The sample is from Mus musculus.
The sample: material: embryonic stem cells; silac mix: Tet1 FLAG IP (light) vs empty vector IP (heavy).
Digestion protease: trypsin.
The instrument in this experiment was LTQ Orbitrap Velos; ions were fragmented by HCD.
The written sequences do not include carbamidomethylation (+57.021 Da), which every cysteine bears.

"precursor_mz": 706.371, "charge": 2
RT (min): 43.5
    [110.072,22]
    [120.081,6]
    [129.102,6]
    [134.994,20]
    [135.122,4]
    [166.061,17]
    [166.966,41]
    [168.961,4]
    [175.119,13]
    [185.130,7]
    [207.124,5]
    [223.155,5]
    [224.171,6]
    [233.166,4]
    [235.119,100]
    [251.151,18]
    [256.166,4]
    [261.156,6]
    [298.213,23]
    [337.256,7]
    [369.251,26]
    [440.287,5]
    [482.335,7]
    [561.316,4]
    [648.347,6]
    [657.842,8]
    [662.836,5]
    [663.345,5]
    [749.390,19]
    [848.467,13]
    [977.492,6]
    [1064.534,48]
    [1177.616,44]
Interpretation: PHLSEVTSPFAAR
Confidence: very high
Next best: n/a
Theoretical neutral mass: 1410.7256 Da; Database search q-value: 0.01; Measured neutral mass: 1410.727 Da; Stretches of unproven order: P9-A12
What each peak is:
110.072  H immonium
120.081  F immonium
175.119  y1
207.124  a2
223.155  int(HL-CO)
235.119  b2
251.151  int(HL)
561.316  y5
648.347  y6
657.842  y12(2+)
663.345  b6
749.390  y7
848.467  y8
977.492  y9
1064.534  y10
1177.616  y11